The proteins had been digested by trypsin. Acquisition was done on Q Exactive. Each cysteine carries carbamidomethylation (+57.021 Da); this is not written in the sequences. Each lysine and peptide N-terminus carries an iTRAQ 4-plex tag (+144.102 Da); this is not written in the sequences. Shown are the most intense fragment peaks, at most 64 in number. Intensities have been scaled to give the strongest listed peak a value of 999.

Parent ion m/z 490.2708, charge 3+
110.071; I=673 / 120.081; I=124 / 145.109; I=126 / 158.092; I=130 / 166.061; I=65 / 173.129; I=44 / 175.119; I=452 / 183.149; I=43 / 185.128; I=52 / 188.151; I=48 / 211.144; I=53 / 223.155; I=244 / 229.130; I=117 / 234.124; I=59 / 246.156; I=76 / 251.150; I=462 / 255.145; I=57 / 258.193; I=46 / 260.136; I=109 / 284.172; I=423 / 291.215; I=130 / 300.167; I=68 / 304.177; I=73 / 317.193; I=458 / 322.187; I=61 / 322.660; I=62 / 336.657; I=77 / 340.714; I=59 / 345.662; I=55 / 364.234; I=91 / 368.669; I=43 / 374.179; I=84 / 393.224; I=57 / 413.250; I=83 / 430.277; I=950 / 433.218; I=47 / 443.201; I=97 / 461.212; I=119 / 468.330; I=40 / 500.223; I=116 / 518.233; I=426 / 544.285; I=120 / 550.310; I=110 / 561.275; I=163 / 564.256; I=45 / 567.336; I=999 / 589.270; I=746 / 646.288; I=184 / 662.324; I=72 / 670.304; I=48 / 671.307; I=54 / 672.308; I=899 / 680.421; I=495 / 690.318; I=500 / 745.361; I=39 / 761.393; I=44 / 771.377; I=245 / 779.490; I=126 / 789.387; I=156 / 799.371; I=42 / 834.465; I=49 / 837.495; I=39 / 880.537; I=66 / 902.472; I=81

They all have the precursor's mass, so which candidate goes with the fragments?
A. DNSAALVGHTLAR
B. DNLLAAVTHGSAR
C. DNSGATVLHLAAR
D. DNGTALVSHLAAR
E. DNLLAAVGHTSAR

DNSGATVLHLAAR, option C. For the b and y ions, the match counts are 5 for A, 4 for B, 18 for C, 9 for D and 4 for E.

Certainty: 99%
Peaks accounted for: 175.119 y1 +R, 246.156 y2 +A, 317.193 y3 +A, 430.277 y4 +L, 567.336 y5 +H, 284.172 y5^2+, 680.421 y6 +L, 340.714 y6^2+, 779.490 y7 +V, 880.537 y8 +T, 260.136 b1 +D, 374.179 b2 +N, 461.212 b3 +S, 518.233 b4 +G, 589.270 b5 +A, 690.318 b6 +T, 789.387 b7 +V, 902.472 b8 +L, 158.092 y1-17, 229.130 y2-17, 300.167 y3-17, 413.250 y4-17, 550.310 y5-17, 443.201 b3-18, 500.223 b4-18, 672.308 b6-18, 771.377 b7-18, 433.218 a3, 561.275 a5, 662.324 a6, 761.393 a7, 185.128 int(LA), 223.155 int(LH-28), 251.150 int(LH), 322.187 int(HLA), 364.234 int(LHL), 393.224 int(HLAA), 110.071 imm H, 145.109 tag ion